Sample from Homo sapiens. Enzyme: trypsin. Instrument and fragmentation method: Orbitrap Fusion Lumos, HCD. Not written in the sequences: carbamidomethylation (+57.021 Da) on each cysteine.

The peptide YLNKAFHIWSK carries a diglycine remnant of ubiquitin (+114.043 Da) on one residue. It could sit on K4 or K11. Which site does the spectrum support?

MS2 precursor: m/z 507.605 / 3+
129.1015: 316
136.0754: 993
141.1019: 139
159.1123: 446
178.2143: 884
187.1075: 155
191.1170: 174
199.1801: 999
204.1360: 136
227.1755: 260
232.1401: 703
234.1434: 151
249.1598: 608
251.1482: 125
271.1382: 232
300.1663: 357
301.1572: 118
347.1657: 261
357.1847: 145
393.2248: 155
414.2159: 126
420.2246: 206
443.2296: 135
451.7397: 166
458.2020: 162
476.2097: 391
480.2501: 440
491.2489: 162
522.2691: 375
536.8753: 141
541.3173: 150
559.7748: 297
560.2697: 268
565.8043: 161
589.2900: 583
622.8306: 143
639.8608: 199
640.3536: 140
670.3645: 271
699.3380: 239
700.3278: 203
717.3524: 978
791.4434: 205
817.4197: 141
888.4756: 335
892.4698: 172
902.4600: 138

So it is K4: YLNK[+114.0429]AFHIWSK. K4, not K11, is consistent with y2 at 234.1434, y3 at 420.2246 and y7 at 888.4756.

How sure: 0.99
Peak assignments: 234.1434 is y2, 420.2246 is y3, 670.3645 is y5, 817.4197 is y6, 888.4756 is y7, 565.8043 is y8^2+, 622.8306 is y9^2+, 129.1015 is y1-H2O, 249.1598 is a2, 136.0754 is imm Y